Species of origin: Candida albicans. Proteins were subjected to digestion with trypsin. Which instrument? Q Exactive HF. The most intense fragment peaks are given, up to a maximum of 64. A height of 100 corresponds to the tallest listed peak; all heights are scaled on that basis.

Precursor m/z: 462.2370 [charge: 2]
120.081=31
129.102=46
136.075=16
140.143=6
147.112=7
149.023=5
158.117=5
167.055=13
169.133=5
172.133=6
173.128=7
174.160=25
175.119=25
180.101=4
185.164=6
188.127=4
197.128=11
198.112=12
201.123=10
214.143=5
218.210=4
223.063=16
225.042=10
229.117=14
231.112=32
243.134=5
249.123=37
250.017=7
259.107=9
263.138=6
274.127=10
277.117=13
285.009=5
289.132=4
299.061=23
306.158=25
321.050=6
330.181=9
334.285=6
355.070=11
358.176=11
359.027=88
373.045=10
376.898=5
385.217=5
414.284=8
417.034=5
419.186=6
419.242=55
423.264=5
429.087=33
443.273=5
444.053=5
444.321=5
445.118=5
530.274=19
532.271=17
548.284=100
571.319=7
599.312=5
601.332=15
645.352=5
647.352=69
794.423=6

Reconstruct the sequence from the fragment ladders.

A precursor at m/z 462.2370 with charge 2+ means a neutral mass of 922.459 Da.

y ions in order from the C-terminus, measured from water plus a proton (19.018):
y1 175.119: +156.101 = R
y2 306.158: +131.039 = M
y3 419.242: +113.084 = L/I
y4 548.284: +129.042 = E
y5 647.352: +99.068 = V
y6 794.423: +147.071 = F
From the end of the y ladder to the whole peptide (MH+): 129.04 = E

For the matched peptide, EFVELMR, the calculated mass is 922.458 Da. The ladders do not distinguish L from I.

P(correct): 0.99
Peak labels: imm. F 120.081, y1 175.119, internal VE-CO 201.123, internal VE 229.117, internal EL 243.134, a2 249.123, b2-H2O 259.107, b2 277.117, y2-NH3 289.132, y2 306.158, b3-H2O 358.176, y3 419.242, y4-H2O 530.274, y4 548.284, y5 647.352, y6 794.423